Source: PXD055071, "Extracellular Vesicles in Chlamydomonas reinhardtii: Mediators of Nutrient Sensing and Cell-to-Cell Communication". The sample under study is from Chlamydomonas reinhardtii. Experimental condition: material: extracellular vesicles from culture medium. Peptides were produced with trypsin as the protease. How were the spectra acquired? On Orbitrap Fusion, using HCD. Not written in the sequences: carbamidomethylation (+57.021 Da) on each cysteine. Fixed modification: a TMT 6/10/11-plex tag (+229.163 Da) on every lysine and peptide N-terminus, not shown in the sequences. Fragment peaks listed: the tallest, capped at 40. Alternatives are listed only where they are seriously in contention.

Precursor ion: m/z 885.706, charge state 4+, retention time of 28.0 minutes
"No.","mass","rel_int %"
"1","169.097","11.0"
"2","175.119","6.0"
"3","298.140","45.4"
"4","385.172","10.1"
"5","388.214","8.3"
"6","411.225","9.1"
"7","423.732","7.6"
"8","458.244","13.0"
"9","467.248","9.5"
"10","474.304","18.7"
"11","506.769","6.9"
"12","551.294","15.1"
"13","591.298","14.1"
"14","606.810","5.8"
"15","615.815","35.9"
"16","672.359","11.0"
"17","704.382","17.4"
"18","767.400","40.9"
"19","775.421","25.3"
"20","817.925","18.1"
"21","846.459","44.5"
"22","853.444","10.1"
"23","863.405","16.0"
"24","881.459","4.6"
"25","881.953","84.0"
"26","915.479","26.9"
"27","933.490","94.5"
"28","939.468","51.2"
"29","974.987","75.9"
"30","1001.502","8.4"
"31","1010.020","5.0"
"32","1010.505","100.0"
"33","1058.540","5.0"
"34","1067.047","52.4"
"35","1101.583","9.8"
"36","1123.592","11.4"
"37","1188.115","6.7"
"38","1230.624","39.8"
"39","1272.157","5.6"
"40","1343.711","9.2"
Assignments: 175.119 (y1 +R); 474.304 (y4 +SVI); 863.405 (y7 +NCD); 767.400 (y11^2); 817.925 (y12^2 +T); 853.444 (y13^2 +A); 881.953 (y14^2 +G); 939.468 (y15^2 +D); 974.987 (y16^2 +A); 1010.505 (y17^2 +A); 1067.047 (y18^2 +L); 1123.592 (y19^2 +I); 1188.115 (y20^2 +E); 1272.157 (y22^2 +PA); 1001.502 (y17-H2O^2); 1058.540 (y18-NH3^2); 591.298 (b3-CH4SO); 704.382 (b4-CH4SO); 775.421 (b5-CH4SO); 846.459 (b6-CH4SO); 933.490 (b7-CH4SO); 1101.583 (b9-CH4SO); 1230.624 (b10-CH4SO); 1343.711 (b11-CH4SO); 169.097 (int(PA)); 298.140 (int(PAE)); 385.172 (int(SPAE)); 411.225 (int(PAEI))
Proposed sequence: M(+15.99)YDLAASPAEILAADGATPTKDNCDSVIR, probability 90%
Chemical formula: C145[13C]8H249N37[15N]2O52S2; Calculated mass: 3538.7689 Da; Bonds covered: 14 of 28; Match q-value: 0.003; Neutral mass: 3538.795 Da; Residues whose order the peaks leave open: M1-S7, P8-A9, P19-D22, N23-D25, S26-I28